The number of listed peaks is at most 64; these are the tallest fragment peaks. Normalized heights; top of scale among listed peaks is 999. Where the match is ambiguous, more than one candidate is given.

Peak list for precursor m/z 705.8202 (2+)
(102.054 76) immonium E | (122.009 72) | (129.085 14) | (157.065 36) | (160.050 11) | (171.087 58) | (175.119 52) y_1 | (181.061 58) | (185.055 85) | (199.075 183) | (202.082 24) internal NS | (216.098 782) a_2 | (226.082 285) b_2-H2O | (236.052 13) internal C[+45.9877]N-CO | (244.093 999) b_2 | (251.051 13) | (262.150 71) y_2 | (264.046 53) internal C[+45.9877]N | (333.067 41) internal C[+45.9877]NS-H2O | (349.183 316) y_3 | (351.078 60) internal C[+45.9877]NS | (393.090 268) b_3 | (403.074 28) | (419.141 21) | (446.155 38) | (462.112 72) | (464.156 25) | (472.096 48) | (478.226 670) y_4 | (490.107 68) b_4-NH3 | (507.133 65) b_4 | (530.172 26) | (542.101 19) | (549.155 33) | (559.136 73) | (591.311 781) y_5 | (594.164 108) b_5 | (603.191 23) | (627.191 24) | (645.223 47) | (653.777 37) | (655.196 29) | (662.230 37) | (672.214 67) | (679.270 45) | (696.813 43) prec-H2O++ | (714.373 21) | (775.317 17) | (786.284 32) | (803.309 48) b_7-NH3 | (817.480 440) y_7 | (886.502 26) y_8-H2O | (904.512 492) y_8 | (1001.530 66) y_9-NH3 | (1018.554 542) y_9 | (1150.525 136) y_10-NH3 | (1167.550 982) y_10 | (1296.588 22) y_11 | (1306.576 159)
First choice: NEC[+45.9877]NSLLIESSR
How sure: secure, 99%
Competing matches: none close
Chemical formula: C55H95N17O22S2 | Precursor mass error: -1.5 ppm | Intensity explained: 84% | Backbone bonds with an ion: 10 of 11 | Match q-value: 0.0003 | Protein: F-BAR domain-containing protein (HPBE_LOCUS9834, A0A3P7ZEG5) | Residues: 134-145 | Observed mass: 1409.626 Da | Order not shown by the fragments: none

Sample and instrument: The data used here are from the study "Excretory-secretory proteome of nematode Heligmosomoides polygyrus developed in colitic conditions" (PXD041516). Species of origin: Heligmosomoides polygyrus bakeri. Recorded for this sample: material: excretory-secretory products; time: L4 stage (6 days post infection). Protease used: trypsin. Mass spectrometer used: LTQ Orbitrap Elite.